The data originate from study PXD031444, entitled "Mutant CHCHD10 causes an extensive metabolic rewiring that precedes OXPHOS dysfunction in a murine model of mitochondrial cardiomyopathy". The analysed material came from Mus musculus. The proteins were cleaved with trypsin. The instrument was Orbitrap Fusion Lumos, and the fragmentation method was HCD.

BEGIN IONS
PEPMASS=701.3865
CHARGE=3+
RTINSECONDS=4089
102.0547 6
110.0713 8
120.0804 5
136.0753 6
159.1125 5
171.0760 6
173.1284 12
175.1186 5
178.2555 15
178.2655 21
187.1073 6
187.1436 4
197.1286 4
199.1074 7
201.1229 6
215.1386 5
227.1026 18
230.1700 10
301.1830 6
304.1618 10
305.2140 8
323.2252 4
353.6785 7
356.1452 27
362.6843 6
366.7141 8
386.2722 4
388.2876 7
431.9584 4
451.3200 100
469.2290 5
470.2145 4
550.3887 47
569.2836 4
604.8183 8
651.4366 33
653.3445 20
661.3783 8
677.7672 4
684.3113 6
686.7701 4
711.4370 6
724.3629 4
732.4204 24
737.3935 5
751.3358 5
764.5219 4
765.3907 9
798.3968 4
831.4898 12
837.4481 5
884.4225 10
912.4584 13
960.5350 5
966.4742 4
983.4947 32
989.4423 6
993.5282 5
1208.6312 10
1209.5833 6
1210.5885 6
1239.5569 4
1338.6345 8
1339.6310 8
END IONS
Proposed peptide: VSLDVNHFAPEELTVK[TMTpro] (almost certain)
Modified residues: a TMTpro tag on K16 | Chemical formula: C89[13C]7H153N21[15N]2O29 | Calculated monoisotopic mass: 2101.1380 Da | Error: -0.2 ppm | Bond coverage: 9 of 15 | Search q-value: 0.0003 | Protein's organism: Mus musculus | Residues whose order the peaks leave open: V1-S2, L3-H7, P10-E11
What each peak is: 102.0547 imm(E), 110.0713 imm(H), 120.0804 imm(F), 159.1125 a2, 173.1284 internal-SL-CO, 187.1073 b2, 187.1436 internal-LT-CO, 197.1286 internal-LT-H2O, 199.1074 internal-PE-CO, 201.1229 internal-SL, 215.1386 internal-LT, 227.1026 internal-PE, 305.2140 intact tag, 356.1452 internal-PEE, 451.3200 y1, 469.2290 internal-PEEL, 470.2145 internal-NHFA, 550.3887 y2, 651.4366 y3, 737.3935 a7, 764.5219 y4, 765.3907 b7, 912.4584 b8, 966.4742 b9-NH3, 983.4947 b9, 993.5282 y15-NH3^2+, 1209.5833 b11, 1210.5885 b11 isotope, 1338.6345 b12, 1339.6310 b12 isotope